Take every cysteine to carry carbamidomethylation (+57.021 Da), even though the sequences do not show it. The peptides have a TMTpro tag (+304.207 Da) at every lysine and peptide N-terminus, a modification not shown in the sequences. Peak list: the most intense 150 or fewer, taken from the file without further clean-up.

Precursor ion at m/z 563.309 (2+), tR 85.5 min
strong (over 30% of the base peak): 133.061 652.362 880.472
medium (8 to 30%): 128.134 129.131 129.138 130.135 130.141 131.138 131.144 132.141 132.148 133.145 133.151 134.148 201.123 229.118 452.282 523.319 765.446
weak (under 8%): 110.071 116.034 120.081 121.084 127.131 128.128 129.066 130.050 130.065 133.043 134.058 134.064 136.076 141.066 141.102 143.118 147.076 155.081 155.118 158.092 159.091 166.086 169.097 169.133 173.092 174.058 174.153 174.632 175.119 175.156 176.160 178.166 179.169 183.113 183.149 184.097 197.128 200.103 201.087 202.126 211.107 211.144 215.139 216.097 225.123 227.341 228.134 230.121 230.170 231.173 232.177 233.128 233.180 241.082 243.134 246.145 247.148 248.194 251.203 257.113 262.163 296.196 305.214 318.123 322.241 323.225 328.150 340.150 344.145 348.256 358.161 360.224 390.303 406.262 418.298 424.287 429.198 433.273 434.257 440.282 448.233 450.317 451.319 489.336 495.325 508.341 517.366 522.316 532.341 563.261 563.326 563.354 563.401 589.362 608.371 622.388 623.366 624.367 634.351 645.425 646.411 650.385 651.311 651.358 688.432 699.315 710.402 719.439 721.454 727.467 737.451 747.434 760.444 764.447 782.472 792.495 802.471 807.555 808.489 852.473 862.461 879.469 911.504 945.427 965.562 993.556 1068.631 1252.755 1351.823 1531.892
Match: FAELDIN (prob. 0.98)
Modifications: only the fixed ones
Formula: C45[13C]7H81N9[15N]2O16
Calculated mass: 1124.6038 Da
Matched intensity: 81%
Bond coverage: 6 of 6
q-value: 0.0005
Protein match: CTP synthase 2 (Ctps2, Q5U2N0)
Residues: 580-586
Observed mass: 1124.603 Da
Residues whose order the peaks leave open: none
Fragment matches: 116.034 is y1-NH3, 120.081 is imm(F), 121.084 is imm(F) M+1, 127.131 is reporter, 128.128 is reporter, 128.134 is reporter, 129.131 is reporter, 129.138 is reporter, 130.135 is reporter, 130.141 is reporter, 131.138 is reporter, 131.144 is reporter, 132.141 is reporter, 132.148 is reporter, 133.145 is reporter, 133.151 is reporter, 134.148 is reporter, 173.092 is internal-AE-CO, 201.087 is internal-AE, 215.139 is internal-EL-CO, 225.123 is internal-EL-H2O, 228.134 is y2-H2O, 229.118 is y2-NH3, 230.121 is y2-NH3 M+1, 243.134 is internal-EL, 246.145 is y2, 247.148 is y2 M+1, 305.214 is whole tag, 340.150 is internal-ELD-H2O, 344.145 is y3-NH3, 358.161 is internal-ELD, 424.287 is a1, 429.198 is internal-AELD, 452.282 is b1, 495.325 is a2, 523.319 is b2, 624.367 is a3, 634.351 is b3-H2O, 652.362 is b3, 737.451 is a4, 747.434 is b4-H2O, 765.446 is b4, 852.473 is a5, 862.461 is b5-H2O, 880.472 is b5, 965.562 is a6, 993.556 is b6

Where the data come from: The sample originates from Rattus norvegicus. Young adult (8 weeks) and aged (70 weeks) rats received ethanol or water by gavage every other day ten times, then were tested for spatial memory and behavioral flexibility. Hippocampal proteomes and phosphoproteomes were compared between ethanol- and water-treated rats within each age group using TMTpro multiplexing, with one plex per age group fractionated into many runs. Experimental condition: material: hippocampus; time: aged (70 weeks old at start); tmt mix: ethanol gavage and water gavage rats; fraction: 21. Proteolytic enzyme: trypsin. Spectra were acquired on Q Exactive HF.